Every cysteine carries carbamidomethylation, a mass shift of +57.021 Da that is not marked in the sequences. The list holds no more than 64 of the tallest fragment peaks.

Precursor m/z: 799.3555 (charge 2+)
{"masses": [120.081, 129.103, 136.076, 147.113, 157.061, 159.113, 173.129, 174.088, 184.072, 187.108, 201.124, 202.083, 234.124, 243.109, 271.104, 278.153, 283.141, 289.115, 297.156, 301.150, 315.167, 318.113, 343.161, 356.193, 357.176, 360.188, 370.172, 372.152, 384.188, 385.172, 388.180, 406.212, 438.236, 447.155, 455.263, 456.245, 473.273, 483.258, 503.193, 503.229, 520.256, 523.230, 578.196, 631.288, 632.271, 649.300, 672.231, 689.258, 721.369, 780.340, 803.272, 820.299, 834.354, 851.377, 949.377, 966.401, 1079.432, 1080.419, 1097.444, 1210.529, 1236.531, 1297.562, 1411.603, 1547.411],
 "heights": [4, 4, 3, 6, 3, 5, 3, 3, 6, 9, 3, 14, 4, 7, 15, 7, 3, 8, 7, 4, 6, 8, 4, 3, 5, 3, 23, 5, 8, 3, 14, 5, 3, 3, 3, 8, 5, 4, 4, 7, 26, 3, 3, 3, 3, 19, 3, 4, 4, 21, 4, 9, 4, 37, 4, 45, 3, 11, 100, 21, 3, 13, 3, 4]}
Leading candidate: VSNSIMDAMENQMK
Confidence: 99%
Not ruled out: nothing close
Modifications: none
Precursor mass error: +1.2 ppm
Explained intensity: 85%
Protein match: Paraslipin (FUT82_15250, A0A0B7GXI6)
Residues whose order the peaks leave open: V1-S2
Assignments: 147.113 = y1, 278.153 = y2, 406.212 = y3, 520.256 = y4, 649.300 = y5, 780.340 = y6, 851.377 = y7, 966.401 = y8, 1097.444 = y9, 1210.529 = y10, 1297.562 = y11, 1411.603 = y12, 187.108 = b2, 301.150 = b3, 388.180 = b4, 129.103 = y1-H2O, 503.229 = y4-NH3, 631.288 = y5-H2O, 632.271 = y5-NH3, 834.354 = y7-NH3, 949.377 = y8-NH3, 1079.432 = y9-H2O, 1080.419 = y9-NH3, 283.141 = b3-H2O, 370.172 = b4-H2O, 483.258 = b5-H2O, 159.113 = a2, 360.188 = a4, 173.129 = internal SI-CO, 174.088 = internal SN-CO, 184.072 = internal SN-H2O, 201.124 = internal SI, 202.083 = internal SN, 243.109 = internal NQ, 271.104 = internal SNS-H2O, 289.115 = internal SNS, 297.156 = internal NSI-H2O, 315.167 = internal NSI, 318.113 = internal MDA, 372.152 = internal ENQ, 447.155 = internal DAME, 503.193 = internal MENQ

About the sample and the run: Sample conditions: organism: Treponema phagedenis; material: cell pellet. The digest was prepared with trypsin. Acquisition instrument: Q Exactive.